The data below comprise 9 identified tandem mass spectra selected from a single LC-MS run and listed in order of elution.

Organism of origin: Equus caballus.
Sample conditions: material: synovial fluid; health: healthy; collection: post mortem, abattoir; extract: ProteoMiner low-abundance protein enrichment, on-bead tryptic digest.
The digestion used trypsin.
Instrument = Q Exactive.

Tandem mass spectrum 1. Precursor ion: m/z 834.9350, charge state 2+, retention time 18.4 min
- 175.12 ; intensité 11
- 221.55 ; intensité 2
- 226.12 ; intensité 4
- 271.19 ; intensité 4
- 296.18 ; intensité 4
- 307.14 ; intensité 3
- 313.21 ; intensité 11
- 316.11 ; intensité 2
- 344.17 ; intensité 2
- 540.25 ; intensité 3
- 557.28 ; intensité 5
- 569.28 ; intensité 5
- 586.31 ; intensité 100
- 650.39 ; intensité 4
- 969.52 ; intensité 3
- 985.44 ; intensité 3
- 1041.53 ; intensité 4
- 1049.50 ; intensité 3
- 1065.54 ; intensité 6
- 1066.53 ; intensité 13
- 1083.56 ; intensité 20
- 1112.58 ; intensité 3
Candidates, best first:
1. RREDSKPVDPQWR (90%)
Mods: none
Explained intensity: 87%
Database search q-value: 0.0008
Protein's organism: Equus caballus
Order taken from the database: E3-D4, S5-D9, P10-W12
Assigned peaks: 175.12 y(1); 226.12 internal-PQ; 296.18 b(2)-NH3; 313.21 b(2); 344.17 y(2)-NH3; 540.25 b(4)-NH3; 557.28 b(4); 569.28 y(4)-NH3; 586.31 y(4); 1065.54 b(9)-H2O; 1066.53 b(9)-NH3; 1083.56 b(9); 1112.58 y(9)

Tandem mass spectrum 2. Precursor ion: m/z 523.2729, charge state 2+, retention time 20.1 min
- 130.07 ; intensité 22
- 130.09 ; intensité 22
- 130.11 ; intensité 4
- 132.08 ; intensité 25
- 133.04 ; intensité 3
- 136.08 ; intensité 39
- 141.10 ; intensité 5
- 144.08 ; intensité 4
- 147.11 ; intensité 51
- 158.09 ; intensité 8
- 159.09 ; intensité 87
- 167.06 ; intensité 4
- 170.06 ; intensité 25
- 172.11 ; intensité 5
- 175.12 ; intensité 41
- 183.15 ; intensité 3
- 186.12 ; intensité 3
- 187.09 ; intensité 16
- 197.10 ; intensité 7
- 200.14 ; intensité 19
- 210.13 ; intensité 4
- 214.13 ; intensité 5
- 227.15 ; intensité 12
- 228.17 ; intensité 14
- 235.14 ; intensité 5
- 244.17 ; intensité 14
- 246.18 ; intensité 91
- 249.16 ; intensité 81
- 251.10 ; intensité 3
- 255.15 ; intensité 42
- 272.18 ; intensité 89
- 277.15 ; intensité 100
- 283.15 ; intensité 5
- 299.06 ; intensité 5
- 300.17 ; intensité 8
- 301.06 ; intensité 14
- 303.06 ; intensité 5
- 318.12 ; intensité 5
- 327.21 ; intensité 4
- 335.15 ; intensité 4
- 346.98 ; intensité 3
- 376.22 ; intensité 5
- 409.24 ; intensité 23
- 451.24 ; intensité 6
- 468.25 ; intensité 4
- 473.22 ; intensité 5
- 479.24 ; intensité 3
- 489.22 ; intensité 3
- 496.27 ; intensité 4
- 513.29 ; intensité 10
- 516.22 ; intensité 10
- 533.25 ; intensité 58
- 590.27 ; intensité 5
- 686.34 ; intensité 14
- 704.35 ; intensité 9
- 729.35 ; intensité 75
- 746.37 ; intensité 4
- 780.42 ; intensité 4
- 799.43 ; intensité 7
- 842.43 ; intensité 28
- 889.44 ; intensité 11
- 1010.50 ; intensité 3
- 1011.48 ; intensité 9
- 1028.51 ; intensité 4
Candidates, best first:
1. WIGRPTC[Carbamidomethyl]R (99%)
Mods: carbamidomethylation on C7
Explained intensity: 36%
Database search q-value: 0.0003
Order taken from the database: W1-I2, G3-R4, P5-T6
Assigned peaks: 133.04 immonium C(cam); 158.09 y(1)-NH3; 159.09 immonium W; 175.12 y(1); 272.18 a(2); 300.17 b(2); 318.12 y(2)-NH3; 327.21 internal-IGR; 335.15 y(2); 496.27 b(4)-NH3; 513.29 b(4); 516.22 y(4)-NH3; 533.25 y(4); 729.35 y(6)-NH3; 746.37 y(6); 842.43 y(7)-NH3

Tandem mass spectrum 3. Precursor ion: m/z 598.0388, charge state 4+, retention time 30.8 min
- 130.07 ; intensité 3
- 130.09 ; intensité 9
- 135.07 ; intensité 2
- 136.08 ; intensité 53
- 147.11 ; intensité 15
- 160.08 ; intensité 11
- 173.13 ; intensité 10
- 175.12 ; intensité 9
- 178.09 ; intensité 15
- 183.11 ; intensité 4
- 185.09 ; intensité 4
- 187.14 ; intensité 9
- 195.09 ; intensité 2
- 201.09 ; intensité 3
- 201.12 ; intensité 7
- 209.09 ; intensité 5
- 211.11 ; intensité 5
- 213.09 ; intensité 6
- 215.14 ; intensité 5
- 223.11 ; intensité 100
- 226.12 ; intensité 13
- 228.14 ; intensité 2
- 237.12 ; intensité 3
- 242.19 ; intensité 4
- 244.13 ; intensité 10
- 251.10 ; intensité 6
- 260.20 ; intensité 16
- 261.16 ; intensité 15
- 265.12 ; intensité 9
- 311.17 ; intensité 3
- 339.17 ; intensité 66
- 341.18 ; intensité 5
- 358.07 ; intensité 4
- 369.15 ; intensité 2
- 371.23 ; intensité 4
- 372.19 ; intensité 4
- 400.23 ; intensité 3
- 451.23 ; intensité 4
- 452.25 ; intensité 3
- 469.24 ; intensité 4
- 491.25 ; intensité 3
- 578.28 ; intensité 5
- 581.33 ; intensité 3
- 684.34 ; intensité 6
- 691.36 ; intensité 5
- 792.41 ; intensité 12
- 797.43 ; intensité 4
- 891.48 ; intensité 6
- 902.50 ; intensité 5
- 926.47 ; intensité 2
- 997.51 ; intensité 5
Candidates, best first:
1. SYPDKQFTYSSGHVTLSTENK (90%)
Mods: none
Explained intensity: 61%
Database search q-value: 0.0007
Protein's organism: Equus caballus
Order taken from the database: S1-Y2, P3-H13, T18-E19
Assigned peaks: 130.09 y(1)-NH3; 136.08 immonium Y; 147.11 y(1); 173.13 internal-VT-CO; 183.11 internal-VT-H2O; 185.09 internal-PD-CO; 187.14 internal-TL-CO; 195.09 internal-GH; 201.12 internal-VT; 213.09 internal-PD; 215.14 internal-TL; 223.11 a(2); 237.12 y(4)-H2O^2+; 244.13 y(2)-NH3; 251.10 b(2); 261.16 y(2); 265.12 internal-TY; 341.18 internal-PDK; 369.15 internal-SSGH; 372.19 y(3)-H2O; 469.24 internal-PDKQ; 491.25 y(4); 578.28 y(5); 691.36 y(6); 792.41 y(7); 891.48 y(8)

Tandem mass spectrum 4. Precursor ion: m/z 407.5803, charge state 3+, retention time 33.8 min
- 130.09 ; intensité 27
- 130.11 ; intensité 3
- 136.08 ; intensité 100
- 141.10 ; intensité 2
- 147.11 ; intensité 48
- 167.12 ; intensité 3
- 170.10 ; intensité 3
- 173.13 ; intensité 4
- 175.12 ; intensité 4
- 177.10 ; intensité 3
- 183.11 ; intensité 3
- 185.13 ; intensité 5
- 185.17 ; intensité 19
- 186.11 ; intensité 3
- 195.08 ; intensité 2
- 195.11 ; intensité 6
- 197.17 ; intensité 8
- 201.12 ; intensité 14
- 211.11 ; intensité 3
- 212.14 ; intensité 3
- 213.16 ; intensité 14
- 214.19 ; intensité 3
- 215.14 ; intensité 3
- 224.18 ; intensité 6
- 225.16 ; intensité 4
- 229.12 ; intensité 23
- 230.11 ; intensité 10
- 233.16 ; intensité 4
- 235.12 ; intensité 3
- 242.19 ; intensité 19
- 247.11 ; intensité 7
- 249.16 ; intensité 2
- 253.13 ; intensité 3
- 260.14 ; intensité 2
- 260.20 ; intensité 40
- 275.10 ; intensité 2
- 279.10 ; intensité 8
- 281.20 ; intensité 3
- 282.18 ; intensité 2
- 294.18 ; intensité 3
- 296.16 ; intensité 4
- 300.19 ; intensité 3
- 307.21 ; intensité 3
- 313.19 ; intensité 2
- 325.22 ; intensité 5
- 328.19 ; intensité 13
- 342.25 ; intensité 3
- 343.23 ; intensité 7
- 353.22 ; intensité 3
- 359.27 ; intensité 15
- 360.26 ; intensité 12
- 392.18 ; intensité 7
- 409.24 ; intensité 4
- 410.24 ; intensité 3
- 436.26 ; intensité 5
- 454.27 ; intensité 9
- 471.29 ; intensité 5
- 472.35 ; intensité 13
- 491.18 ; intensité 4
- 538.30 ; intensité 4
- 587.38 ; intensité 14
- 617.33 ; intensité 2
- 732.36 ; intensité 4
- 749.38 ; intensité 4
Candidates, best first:
1. KLTQYDLVIK (99%)
Mods: none
Explained intensity: 76%
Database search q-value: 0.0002
Protein's organism: Equus caballus
Order taken from the database: K1-L2
Assigned peaks: 130.09 y(1)-NH3; 136.08 immonium Y; 147.11 y(1); 185.17 internal-LV-CO; 201.12 internal-DL-CO; 213.16 internal-LV; 214.19 a(2); 215.14 internal-LT; 224.18 b(2)-H2O; 225.16 b(2)-NH3; 229.12 internal-DL; 230.11 internal-TQ; 242.19 b(2); 260.20 y(2); 279.10 internal-YD; 325.22 b(3)-H2O; 328.19 internal-DLV; 343.23 b(3); 359.27 y(3); 392.18 internal-YDL; 454.27 b(4)-NH3; 471.29 b(4); 472.35 y(4); 587.38 y(5); 617.33 b(5)-NH3; 732.36 b(6)-NH3; 749.38 b(6)

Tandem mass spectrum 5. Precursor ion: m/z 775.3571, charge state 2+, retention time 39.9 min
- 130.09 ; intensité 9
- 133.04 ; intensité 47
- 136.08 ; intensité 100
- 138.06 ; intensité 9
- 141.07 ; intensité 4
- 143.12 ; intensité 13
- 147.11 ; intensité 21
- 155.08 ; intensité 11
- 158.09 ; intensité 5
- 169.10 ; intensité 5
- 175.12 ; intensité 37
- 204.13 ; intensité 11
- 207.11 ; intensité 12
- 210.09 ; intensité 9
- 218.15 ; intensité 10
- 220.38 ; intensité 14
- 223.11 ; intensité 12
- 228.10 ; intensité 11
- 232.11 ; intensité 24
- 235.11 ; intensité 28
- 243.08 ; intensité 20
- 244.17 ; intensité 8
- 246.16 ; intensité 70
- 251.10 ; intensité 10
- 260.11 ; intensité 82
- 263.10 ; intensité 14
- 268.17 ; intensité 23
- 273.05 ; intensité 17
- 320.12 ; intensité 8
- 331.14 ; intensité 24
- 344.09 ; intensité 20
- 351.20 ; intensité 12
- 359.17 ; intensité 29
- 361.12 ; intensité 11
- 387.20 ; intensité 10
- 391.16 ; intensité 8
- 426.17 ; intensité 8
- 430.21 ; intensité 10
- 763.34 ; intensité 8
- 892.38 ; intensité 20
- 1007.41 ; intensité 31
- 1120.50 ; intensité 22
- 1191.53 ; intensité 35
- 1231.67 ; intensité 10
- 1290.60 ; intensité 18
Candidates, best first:
1. VC[Carbamidomethyl]VAIDEC[Carbamidomethyl]ELDAR (99%)
Mods: carbamidomethylation on C2 and carbamidomethylation on C8
Explained intensity: 50%
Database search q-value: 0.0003
Protein's organism: Equus caballus
Order taken from the database: V1-C2, C8-D11
Assigned peaks: 133.04 immonium C(cam); 158.09 y(1)-NH3; 175.12 y(1); 232.11 a(2); 246.16 y(2); 260.11 b(2); 331.14 internal-C[Carbamidomethyl]VA; 359.17 b(3); 430.21 b(4); 763.34 y(6); 892.38 y(7); 1007.41 y(8); 1120.50 y(9); 1191.53 y(10); 1290.60 y(11)

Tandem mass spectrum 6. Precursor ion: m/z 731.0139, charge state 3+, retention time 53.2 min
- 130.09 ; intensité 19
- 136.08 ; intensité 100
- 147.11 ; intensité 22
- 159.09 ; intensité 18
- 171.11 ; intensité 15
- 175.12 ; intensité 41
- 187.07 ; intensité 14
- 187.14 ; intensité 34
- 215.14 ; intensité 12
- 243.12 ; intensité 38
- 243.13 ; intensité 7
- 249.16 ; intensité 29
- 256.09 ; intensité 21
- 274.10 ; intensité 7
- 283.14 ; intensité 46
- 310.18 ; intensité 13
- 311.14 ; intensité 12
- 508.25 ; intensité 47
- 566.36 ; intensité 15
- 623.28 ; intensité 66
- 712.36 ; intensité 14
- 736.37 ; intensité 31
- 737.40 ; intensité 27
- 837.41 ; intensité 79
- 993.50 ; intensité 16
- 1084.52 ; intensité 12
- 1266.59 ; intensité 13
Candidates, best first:
1. FYEGSELVADSGVTIDTTMR (90%)
Mods: none
Explained intensity: 73%
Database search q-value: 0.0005
Protein's organism: Equus caballus
Order taken from the database: F1-Y2, E3-V8, A9-S11, G12-V13, T17-M19
Assigned peaks: 136.08 immonium Y; 171.11 internal-VA; 175.12 y(1); 187.07 internal-EG; 187.14 internal-TI-CO; 215.14 internal-TI; 243.13 internal-EL; 256.09 internal-EGS-H2O; 274.10 internal-EGS; 283.14 a(2); 311.14 b(2); 508.25 y(4); 623.28 y(5); 736.37 y(6); 837.41 y(7); 993.50 y(9); 1266.59 y(12)

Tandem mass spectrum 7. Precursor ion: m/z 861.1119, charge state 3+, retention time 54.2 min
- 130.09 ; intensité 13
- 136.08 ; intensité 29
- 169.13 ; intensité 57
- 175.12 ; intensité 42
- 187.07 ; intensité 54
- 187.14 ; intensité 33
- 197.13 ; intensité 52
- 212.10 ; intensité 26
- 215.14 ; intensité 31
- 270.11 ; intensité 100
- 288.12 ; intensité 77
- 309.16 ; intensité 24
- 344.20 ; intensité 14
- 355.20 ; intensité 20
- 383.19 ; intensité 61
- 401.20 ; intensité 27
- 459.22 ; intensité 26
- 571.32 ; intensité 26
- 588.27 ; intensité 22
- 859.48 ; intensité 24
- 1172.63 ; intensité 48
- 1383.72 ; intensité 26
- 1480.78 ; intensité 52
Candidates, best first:
1. GETILPVFDEPPNPTNVEESLKR (90%)
Mods: none
Explained intensity: 87%
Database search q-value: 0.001
Order taken from the database: G1-E2, L5-E10, P12-N13, P14-K22
Assigned peaks: 169.13 internal-PV-CO; 175.12 y(1); 187.07 b(2); 187.14 internal-TI-CO; 197.13 internal-PV; 212.10 internal-PN; 215.14 internal-TI; 270.11 b(3)-H2O; 288.12 b(3); 309.16 internal-PPN; 344.20 internal-PVF; 383.19 b(4)-H2O; 401.20 b(4); 459.22 internal-PVFD; 588.27 internal-PVFDE; 1172.63 y(10); 1383.72 y(12); 1480.78 y(13)

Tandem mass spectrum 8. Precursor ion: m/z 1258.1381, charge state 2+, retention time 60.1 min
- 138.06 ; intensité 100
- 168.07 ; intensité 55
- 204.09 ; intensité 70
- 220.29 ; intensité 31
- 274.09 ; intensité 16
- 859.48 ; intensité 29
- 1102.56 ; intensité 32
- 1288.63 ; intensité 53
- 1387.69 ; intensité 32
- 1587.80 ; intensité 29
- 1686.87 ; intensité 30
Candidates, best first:
1. VSNGAGPM[Oxidation]VVSLVADENPFAQGALR (90%)
Mods: oxidation on M8
Explained intensity: 43%
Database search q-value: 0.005
Protein's organism: Equus caballus
Order taken from the database: V1-V9, S11-L12, A14-D15, E16-N17, P18-R25
Assigned peaks: 859.48 y(8); 1102.56 y(10); 1288.63 y(12); 1387.69 y(13); 1587.80 y(15); 1686.87 y(16)

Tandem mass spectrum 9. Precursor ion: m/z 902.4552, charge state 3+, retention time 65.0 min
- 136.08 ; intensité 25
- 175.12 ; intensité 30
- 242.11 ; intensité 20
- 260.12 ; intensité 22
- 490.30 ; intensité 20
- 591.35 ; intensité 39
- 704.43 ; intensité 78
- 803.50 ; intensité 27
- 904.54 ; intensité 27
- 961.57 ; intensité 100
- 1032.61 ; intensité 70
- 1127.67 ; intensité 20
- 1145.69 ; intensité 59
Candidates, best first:
1. TGTLESNYC[Carbamidomethyl]SSNFVLAGTVITTITR (90%)
Mods: carbamidomethylation on C9
Explained intensity: 100%
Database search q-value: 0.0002
Protein's organism: Equus caballus
Order taken from the database: T1-T3, L4-V14, T22-T24
Assigned peaks: 136.08 immonium Y; 175.12 y(1); 242.11 b(3)-H2O; 260.12 b(3); 490.30 y(4); 591.35 y(5); 704.43 y(6); 803.50 y(7); 904.54 y(8); 961.57 y(9); 1032.61 y(10); 1127.67 y(11)-H2O; 1145.69 y(11)